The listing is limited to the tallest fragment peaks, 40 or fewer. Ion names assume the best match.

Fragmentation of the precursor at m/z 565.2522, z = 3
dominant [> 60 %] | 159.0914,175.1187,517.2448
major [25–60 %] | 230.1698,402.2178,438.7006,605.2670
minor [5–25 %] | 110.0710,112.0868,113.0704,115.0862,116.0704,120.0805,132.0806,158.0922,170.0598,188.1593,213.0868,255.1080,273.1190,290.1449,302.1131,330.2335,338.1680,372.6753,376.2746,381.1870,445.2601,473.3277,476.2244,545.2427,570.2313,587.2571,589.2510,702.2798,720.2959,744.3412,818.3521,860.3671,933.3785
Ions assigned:
y1 175.1187
y2 290.1449
y3 476.2244
y4 605.2670
y5++ 381.1870
y6++ 438.7006
y8++ 589.2510
b2 402.2178
b3 517.2448
b5 818.3521
b6 933.3785
b7++ 545.2427
y1-NH3 158.0922
y2-NH3 273.1190
y4-H2O 587.2571
y5-NH3 744.3412
y5-NH3++ 372.6753
int(DW) 302.1131
immonium R-NH3 112.0868
immonium W 159.0914
tag ion 230.1698
Match: [TMT6plex]-GDDWN[Deamidated]DREWDR
Reliability: high, 99%
Other candidates: none
Molecular formula: C69[13C]4H101N20[15N]O26 | Calculated monoisotopic mass: 1692.7331 Da | Precursor mass error: +1.0 ppm | Backbone bonds with an ion: 8 of 10 | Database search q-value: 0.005 | Taxon: Homo sapiens | Neutral mass: 1692.735 Da | Residues the ladder does not order: G1-D2, W4-N5

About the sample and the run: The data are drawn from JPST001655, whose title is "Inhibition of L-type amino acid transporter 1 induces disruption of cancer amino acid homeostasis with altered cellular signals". The biological source of the sample is Homo sapiens. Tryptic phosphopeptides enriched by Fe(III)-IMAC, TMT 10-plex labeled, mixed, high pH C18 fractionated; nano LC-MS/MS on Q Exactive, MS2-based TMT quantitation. Sample details: material: biliary tract cancer cells; strain: KKU-100; time: 30 min; extract: Fe(III)-IMAC phosphopeptide enrichment. Proteolysis: trypsin. Note that the instrument was Q Exactive.